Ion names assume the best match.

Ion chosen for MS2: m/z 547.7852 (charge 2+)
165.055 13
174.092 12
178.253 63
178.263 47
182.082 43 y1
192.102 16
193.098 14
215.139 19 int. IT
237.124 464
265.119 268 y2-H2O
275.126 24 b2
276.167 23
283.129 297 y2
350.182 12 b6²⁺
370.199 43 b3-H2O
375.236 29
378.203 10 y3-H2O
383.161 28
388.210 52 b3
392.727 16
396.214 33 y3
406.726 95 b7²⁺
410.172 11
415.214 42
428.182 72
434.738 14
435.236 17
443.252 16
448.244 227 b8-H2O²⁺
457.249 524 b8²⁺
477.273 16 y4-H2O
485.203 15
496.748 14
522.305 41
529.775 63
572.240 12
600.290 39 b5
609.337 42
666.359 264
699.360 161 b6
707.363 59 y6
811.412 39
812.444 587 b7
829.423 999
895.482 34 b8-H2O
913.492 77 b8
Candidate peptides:
1. HHIPDVITY | 0.99
PTMs: none
Elemental formula: C51H75N13O14
Precursor mass error: +0.2 ppm
Bond coverage: 6 of 8
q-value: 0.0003
From protein: Squalene synthase (FDFT1, P37268)
Location: 268-276
Observed mass: 1093.556 Da
Likely interfering peptide: TYYGSFVTR [z=2] - 276.17 (y2); 375.24 (y3); 428.18 (b3); 485.20 (b4); 522.31 (y4); 572.24 (b5); 609.34 (y5); 666.36 (y6); 829.42 (y7)

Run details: In terms of species, the sample is from Homo sapiens. Recorded for this sample: material: brain tumor tissue; clinical group: medulloblastoma; extract: HLA class I immunoprecipitation (W6/32). The peptides were measured without protease digestion. Fragmentation by CID; spectra measured on Orbitrap Fusion Lumos.